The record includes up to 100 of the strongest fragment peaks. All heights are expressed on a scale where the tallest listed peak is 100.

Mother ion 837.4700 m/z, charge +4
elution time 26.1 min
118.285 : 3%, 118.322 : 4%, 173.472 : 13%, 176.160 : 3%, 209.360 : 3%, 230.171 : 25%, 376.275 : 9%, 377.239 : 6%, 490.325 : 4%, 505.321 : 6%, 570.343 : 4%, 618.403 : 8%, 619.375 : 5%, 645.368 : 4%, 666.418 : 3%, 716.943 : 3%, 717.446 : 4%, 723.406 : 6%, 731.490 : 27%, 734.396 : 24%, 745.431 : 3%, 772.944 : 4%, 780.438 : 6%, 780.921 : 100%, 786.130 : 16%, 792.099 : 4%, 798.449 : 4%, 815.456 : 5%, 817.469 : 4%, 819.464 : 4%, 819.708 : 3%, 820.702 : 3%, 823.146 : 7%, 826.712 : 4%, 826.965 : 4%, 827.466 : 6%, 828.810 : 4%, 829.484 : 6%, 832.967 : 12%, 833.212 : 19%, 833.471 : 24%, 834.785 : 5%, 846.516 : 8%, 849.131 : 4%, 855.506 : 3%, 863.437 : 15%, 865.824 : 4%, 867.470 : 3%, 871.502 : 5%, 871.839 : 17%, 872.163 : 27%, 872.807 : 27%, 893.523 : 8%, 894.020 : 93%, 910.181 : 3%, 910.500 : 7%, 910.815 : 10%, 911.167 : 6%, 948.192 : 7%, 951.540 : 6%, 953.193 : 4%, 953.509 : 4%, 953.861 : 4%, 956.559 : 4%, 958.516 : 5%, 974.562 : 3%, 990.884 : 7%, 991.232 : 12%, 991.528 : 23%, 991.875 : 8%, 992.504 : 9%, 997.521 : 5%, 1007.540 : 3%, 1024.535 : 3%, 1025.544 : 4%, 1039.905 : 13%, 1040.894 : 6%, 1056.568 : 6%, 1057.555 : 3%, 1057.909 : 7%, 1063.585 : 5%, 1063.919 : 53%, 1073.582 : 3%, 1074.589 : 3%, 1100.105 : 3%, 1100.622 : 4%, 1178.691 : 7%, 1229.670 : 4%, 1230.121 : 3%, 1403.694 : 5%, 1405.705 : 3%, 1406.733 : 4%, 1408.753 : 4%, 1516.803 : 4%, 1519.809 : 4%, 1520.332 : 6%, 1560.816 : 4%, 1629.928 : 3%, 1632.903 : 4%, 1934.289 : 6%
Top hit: [TMT6plex]-FLEDEQPK[TMT6plex]DPEQTK[TMT6plex]QDLIEK[TMT6plex]
P(correct): 99%
Lower-ranked matches: none in contention
Formula: C138[13C]16H248N30[15N]4O47 | Bond coverage: 16 of 19 | Source protein: Uncharacterized protein (CHLRE_06g278195v5, A8J906)
What each peak is:
376.275	y1
505.321	y2
618.403	y3
731.490	y4
846.516	y5
974.562	y6
666.418	y7²⁺
716.943	y8²⁺
894.020	y11²⁺
951.540	y12²⁺
1178.691	y14²⁺
786.130	y14³⁺
828.810	y15³⁺
871.839	y16³⁺
910.181	y17³⁺
953.193	y18³⁺
990.884	y19³⁺
377.239	b1
490.325	b2
619.375	b3
734.396	b4
863.437	b5
723.406	b8²⁺
1560.816	b9
780.921	b9²⁺
872.807	b16³⁺
910.500	b17³⁺
948.192	b18³⁺
829.484	y5-NH3
956.559	y6-H2O
832.967	prec-H2O⁴⁺
833.212	prec-NH3⁴⁺
570.343	internal-PK[TMT6plex]D
230.171	tag ion
717.446	y8²⁺ 13C

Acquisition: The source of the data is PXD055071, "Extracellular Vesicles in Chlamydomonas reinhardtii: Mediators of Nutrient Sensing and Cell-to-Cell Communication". The biological material was derived from Chlamydomonas reinhardtii. Sample details: material: extracellular vesicles from culture medium. Protein cleavage by trypsin. Tandem mass spectra were obtained on Orbitrap Fusion by means of HCD fragmentation.